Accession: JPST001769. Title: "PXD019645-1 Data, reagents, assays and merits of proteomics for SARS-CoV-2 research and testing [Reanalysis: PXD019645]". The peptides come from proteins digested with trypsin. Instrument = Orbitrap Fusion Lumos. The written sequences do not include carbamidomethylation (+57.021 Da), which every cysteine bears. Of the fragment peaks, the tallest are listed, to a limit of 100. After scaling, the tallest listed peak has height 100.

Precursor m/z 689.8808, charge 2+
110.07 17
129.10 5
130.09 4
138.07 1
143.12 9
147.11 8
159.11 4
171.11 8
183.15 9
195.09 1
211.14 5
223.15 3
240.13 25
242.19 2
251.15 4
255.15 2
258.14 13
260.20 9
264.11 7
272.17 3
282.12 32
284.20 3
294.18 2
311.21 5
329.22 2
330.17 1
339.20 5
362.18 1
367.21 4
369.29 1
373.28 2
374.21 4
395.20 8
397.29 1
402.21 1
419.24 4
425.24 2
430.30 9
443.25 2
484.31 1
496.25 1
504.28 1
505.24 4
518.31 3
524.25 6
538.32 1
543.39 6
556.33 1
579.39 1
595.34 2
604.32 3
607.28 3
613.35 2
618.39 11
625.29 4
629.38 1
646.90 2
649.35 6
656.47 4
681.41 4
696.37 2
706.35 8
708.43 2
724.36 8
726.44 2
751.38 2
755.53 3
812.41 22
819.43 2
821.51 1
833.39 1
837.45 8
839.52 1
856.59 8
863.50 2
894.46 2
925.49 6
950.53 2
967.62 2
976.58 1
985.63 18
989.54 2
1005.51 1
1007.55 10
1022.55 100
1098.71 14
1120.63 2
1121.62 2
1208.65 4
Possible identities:
1) GLSVPIYMVFPR: near certain, 99%
PTMs: none
Chemical formula: C66H103N15O15S
Precursor mass error: -0.6 ppm
Backbone bonds with an ion: 9 of 11
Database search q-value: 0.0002
Measured neutral mass: 1377.747 Da
Residues whose order the peaks leave open: G1-L2, P11-R12
Annotated peaks: 1022.55 is y8, 240.13 is b3-H2O, 812.41 is y6, 258.14 is b3, 143.12 is a2, 183.15 is internal-PI-CO, 171.11 is b2, 649.35 is y5, 925.49 is y7, 339.20 is b4-H2O, 211.14 is internal-PI, 419.24 is y3, 374.21 is internal-PIY, 1208.65 is y10, 505.24 is internal-PIYM, 604.32 is internal-PIYMV, 272.17 is y2, 518.31 is y4, 751.38 is internal-PIYMVF, 255.15 is y2-NH3, 1121.62 is y9, 402.21 is y3-NH3